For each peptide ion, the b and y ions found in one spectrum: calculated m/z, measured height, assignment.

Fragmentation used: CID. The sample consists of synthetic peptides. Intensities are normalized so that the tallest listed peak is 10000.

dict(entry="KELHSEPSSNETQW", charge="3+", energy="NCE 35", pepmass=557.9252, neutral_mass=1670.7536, peaks={205.097: (1300, "y1+"), 333.156: (300, "y2+"), 434.203: (100, "y3+"), 619.786: (800, "b11++"), 670.310: (1300, "b12++"), 734.339: (10000, "b13++")})

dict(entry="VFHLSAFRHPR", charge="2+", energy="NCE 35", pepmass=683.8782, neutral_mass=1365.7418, peaks={247.144: (109, "b2+"), 272.172: (4021, "y2+"), 292.663: (109, "b5++"), 356.704: (870, "y5++"), 384.203: (10000, "b3+"), 392.222: (1087, "y6++"), 409.231: (6089, "y3+"), 435.738: (870, "y7++"), 479.767: (435, "b8++"), 492.280: (1631, "y8++"), 497.287: (2610, "b4+"), 548.296: (2391, "b9++"), 560.810: (5869, "y9++"), 565.332: (1196, "y4+"), 584.319: (1522, "b5+"), 596.822: (978, "b10++"), 634.344: (2174, "y10++"), 655.356: (7827, "b6+"), 712.400: (1305, "y5+"), 783.437: (1305, "y6+"), 802.425: (1957, "b7+"), 870.469: (2391, "y7+"), 958.526: (6958, "b8+"), 983.553: (1631, "y8+"), 1095.585: (7607, "b9+"), 1120.612: (544, "y9+"), 1192.637: (1305, "b10+")})

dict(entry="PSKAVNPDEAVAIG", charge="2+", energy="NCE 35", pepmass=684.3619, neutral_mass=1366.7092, peaks={260.160: (700, "y3+"), 313.187: (800, "b3+"), 384.224: (500, "b4+"), 430.266: (300, "y5+"), 469.733: (400, "b9++"), 483.293: (2700, "b5+"), 505.251: (1500, "b10++"), 554.785: (7500, "b11++"), 559.309: (400, "y6+"), 590.304: (1899, "b12++"), 592.320: (100, "y12++"), 597.336: (10000, "b6+"), 635.836: (200, "y13++"), 646.846: (200, "b13++"), 674.336: (300, "y7+"), 694.388: (200, "b7+"), 771.388: (3301, "y8+"), 809.415: (1200, "b8+"), 885.431: (1400, "y9+"), 938.458: (1200, "b9+"), 1009.495: (600, "b10+"), 1055.537: (100, "y11+"), 1108.563: (4299, "b11+"), 1179.600: (300, "b12+")})

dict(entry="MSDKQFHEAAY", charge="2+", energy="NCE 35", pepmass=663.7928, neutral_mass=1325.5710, peaks={219.080: (200, "b2+"), 253.118: (500, "y2+"), 324.155: (200, "y3+"), 334.107: (300, "b3+"), 437.697: (300, "b7++"), 453.198: (300, "y4+"), 462.202: (300, "b4+"), 497.243: (500, "y8++"), 502.219: (1400, "b8++"), 537.737: (6299, "b9++"), 554.757: (1100, "y9++"), 573.256: (10000, "b10++"), 590.257: (2100, "y5+"), 598.273: (1000, "y10++"), 737.325: (1801, "y6+"), 865.384: (500, "y7+"), 874.388: (1801, "b7+"), 993.479: (400, "y8+"), 1003.430: (1100, "b8+"), 1074.467: (600, "b9+"), 1108.506: (200, "y9+"), 1145.504: (200, "b10+"), 1195.538: (300, "y10+")})

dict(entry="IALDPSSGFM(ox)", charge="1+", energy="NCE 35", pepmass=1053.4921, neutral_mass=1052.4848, peaks={413.239: (100, "b4+"), 457.175: (400, "y4+"), 510.292: (200, "b5+"), 544.207: (200, "y5+"), 597.324: (300, "b6+"), 641.260: (10000, "y6+"), 684.356: (1100, "b7+"), 741.378: (1200, "b8+"), 756.287: (2600, "y7+"), 869.371: (1500, "y8+"), 888.446: (7100, "b9+"), 940.408: (200, "y9+")})

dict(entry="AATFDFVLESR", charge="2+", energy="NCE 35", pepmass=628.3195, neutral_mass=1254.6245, peaks={244.129: (1177, "b3+"), 262.151: (2942, "y2+"), 391.198: (6470, "b4+"), 504.278: (7646, "y4+"), 506.225: (2354, "b5+"), 557.282: (10000, "y9++"), 592.801: (2942, "y10++"), 603.346: (4119, "y5+"), 653.293: (1177, "b6+"), 750.414: (5293, "y6+"), 752.361: (3530, "b7+"), 865.445: (10000, "b8+"), 994.488: (1765, "b9+"), 1012.510: (2942, "y8+"), 1081.520: (588, "b10+"), 1113.557: (1765, "y9+")})

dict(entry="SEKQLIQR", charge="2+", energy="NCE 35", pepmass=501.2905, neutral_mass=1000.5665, peaks={175.119: (800, "y1+"), 217.082: (600, "b2+"), 303.178: (1700, "y2+"), 329.206: (100, "y5++"), 345.177: (700, "b3+"), 393.253: (10000, "y6++"), 416.262: (2900, "y3+"), 457.775: (1000, "y7++"), 473.235: (2000, "b4+"), 529.346: (4900, "y4+"), 586.320: (800, "b5+"), 657.404: (8398, "y5+"), 699.404: (700, "b6+"), 785.499: (1801, "y6+"), 827.462: (500, "b7+")})

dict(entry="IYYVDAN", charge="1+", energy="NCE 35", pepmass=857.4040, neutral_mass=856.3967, peaks={277.155: (400, "b2+"), 319.125: (200, "y3+"), 418.193: (800, "y4+"), 440.218: (1500, "b3+"), 539.286: (1700, "b4+"), 581.257: (2000, "y5+"), 654.313: (3701, "b5+"), 725.350: (10000, "b6+"), 744.320: (200, "y6+")})

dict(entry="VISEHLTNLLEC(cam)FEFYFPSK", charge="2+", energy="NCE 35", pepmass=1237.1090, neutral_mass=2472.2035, peaks={429.234: (328, "b4+"), 478.266: (7212, "y4+"), 560.822: (328, "b10++"), 566.293: (4099, "b5+"), 641.329: (4426, "y5+"), 679.377: (5903, "b6+"), 705.358: (328, "b12++"), 733.837: (328, "y11++"), 778.893: (820, "b13++"), 780.425: (2952, "b7+"), 788.398: (4917, "y6+"), 790.379: (1968, "y12++"), 843.414: (656, "b14++"), 847.400: (820, "y13++"), 894.468: (4263, "b8+"), 897.924: (656, "y14++"), 916.948: (2131, "b15++"), 917.440: (1968, "y7+"), 954.466: (820, "y15++"), 998.480: (1639, "b16++"), 1007.552: (10000, "b9+"), 1022.995: (7705, "y16++"), 1064.509: (3279, "y8+"), 1072.014: (820, "b17++"), 1087.517: (2295, "y17++"), 1120.636: (9019, "b10+"), 1131.033: (1147, "y18++"), 1164.056: (4590, "b19++"), 1187.575: (1476, "y19++"), 1224.539: (2788, "y9+"), 1249.679: (2952, "b11+"), 1353.582: (7539, "y10+"), 1409.709: (1311, "b12+"), 1466.666: (7871, "y11+"), 1556.778: (1147, "b13+"), 1579.750: (3115, "y12+"), 1685.820: (3115, "b14+"), 1693.793: (2952, "y13+"), 1794.841: (4263, "y14+"), 1832.889: (2622, "b15+"), 1907.925: (1968, "y15+"), 1995.952: (2458, "b16+")})

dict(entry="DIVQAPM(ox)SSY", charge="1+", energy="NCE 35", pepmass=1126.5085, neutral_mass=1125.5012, peaks={527.282: (300, "b5+"), 600.233: (10000, "y5+"), 671.271: (2600, "y6+"), 771.371: (300, "b7+"), 799.329: (1100, "y7+"), 858.403: (1000, "b8+"), 898.398: (900, "y8+"), 945.435: (2300, "b9+")})

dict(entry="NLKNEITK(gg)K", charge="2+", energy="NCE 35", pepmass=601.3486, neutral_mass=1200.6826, peaks={228.134: (800, "b2+"), 356.229: (500, "b3+"), 356.703: (400, "b6++"), 366.716: (100, "y5++"), 389.251: (1200, "y2+"), 423.738: (100, "y6++"), 470.272: (2200, "b4+"), 487.785: (10000, "y7++"), 490.298: (2900, "y3+"), 528.296: (400, "b8++"), 544.327: (3701, "y8++"), 712.399: (1300, "b6+"), 732.425: (2200, "y5+"), 813.446: (600, "b7+"), 846.468: (8599, "y6+"), 974.563: (2800, "y7+"), 1055.584: (1500, "b8+")})